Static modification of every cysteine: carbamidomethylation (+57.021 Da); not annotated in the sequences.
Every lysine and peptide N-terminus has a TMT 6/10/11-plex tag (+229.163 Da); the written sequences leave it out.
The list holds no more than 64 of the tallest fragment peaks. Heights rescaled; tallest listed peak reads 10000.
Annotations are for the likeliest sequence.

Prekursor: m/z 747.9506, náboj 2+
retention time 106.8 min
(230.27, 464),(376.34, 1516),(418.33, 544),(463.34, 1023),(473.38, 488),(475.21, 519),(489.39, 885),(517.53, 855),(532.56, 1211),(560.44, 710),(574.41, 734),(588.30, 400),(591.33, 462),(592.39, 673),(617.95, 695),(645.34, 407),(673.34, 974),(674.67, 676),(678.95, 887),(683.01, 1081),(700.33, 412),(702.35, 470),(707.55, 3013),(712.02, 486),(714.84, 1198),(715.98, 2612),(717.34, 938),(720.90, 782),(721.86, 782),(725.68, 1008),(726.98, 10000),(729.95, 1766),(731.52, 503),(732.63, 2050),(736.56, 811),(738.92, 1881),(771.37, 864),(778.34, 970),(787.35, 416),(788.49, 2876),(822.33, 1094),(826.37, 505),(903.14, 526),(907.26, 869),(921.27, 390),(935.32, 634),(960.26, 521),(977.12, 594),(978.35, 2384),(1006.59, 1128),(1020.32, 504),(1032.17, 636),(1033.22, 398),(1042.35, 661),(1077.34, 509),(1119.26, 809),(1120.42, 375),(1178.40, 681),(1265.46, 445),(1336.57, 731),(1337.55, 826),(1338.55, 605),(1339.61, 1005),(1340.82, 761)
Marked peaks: y4 = 707.55 | b6 = 788.49 | prec-H2O 2+ = 738.92 | y1 = 376.34 | b8 = 1006.59 | b5 = 673.34 | y2 or a3 = 489.39 | b3 = 517.53 | b4 = 574.41 | y3 = 560.44 | b2 = 418.33
ID: STVGVDFALK
Assignment confidence: 99%
Mods: only the fixed ones | Error: +0.5 ppm | Share of listed intensity explained: 23% | Bond coverage: 8 of 9 | Protein: Ras-related protein Rab-7L1 (RAB29, O14966) | Protein positions: 38-47 | Protein's organism: Homo sapiens | Neutral mass: 1493.887 Da | Order not fixed by the main ion series: S1-T2

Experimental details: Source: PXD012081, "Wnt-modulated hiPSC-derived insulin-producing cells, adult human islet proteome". The origin of the sample is Homo sapiens. The sample: run type: fraction series; material: hiPSC-derived pancreatic endocrine cells and adult pancreatic islets (mixed in TMT pool); extract: basic pH reversed-phase peptide fraction. Proteins were digested with trypsin. Measured on Orbitrap Fusion (CID). Fragment m/z values are accurate only to about 0.5.